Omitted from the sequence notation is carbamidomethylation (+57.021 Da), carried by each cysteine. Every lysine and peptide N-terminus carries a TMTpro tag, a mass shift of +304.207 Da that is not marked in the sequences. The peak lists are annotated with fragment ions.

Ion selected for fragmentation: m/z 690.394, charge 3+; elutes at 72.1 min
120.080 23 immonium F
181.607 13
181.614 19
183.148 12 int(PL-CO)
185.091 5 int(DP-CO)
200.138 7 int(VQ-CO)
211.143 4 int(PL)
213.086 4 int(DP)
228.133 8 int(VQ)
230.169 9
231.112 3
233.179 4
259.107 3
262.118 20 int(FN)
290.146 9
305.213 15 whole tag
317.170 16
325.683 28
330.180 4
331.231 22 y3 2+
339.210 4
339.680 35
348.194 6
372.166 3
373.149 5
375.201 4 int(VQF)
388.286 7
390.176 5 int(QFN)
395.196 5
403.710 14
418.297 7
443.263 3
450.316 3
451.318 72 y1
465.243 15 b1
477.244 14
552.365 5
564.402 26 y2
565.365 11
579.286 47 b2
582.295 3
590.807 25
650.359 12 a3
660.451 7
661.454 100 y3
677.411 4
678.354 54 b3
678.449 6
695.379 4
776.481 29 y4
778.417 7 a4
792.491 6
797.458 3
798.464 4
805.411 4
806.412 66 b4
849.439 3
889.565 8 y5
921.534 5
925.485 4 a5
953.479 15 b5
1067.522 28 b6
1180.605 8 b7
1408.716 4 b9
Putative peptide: CNVQFNLLDPLK
Est. probability: 99%
Alternative assignments: none
Mods: only the fixed ones | Monoisotopic mass: 2068.1636 Da | Explained intensity: 67% | Protein's organism: Homo sapiens | Neutral mass: 2068.160 Da

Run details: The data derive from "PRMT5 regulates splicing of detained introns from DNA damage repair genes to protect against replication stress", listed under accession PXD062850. Sample from Homo sapiens. Cleavage enzyme: trypsin. The spectra come from Orbitrap Eclipse, and fragmentation was by HCD.